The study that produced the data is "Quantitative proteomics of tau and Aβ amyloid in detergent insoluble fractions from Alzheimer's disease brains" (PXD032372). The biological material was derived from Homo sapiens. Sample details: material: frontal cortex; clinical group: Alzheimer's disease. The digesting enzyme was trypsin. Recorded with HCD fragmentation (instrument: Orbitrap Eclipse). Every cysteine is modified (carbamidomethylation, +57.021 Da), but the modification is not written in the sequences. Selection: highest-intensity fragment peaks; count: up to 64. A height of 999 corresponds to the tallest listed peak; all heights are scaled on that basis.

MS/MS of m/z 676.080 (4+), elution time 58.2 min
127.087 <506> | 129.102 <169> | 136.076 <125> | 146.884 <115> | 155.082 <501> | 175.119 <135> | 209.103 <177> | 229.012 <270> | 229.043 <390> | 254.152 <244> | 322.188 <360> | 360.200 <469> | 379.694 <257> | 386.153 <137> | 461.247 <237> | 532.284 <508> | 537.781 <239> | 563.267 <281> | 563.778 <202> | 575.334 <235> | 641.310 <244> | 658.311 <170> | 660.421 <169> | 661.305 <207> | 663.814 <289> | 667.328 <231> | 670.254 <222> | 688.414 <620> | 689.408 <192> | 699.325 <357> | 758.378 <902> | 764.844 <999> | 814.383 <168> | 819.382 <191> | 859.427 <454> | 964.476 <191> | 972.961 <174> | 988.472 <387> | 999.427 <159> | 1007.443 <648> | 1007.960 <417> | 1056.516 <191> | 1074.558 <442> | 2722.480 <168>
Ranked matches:
1. GPVLAHLPSSDVMASNHETPEATGAGR, almost certain
Modifications: none
Formula: C113H181N35O40S
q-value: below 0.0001
From protein: Centrosomal protein of 170 kDa protein B (CEP170B, Q9Y4F5)
Residues: 1049-1075
Taxon: Homo sapiens
Neutral mass: 2700.291 Da
Fragment annotation:
175.119  y1
360.200  y4
461.247  y5
532.284  y6
758.378  y8
379.694  y8++
859.427  y9
988.472  y10
563.267  y11++
663.814  y13++
699.325  y14++
764.844  y15++
814.383  y16++
1007.443  y20++
155.082  b2
254.152  b3
575.334  b6
688.414  b7
1074.558  b11
537.781  b11++
127.087  a2
660.421  a7
209.103  AH internal
322.188  LAH internal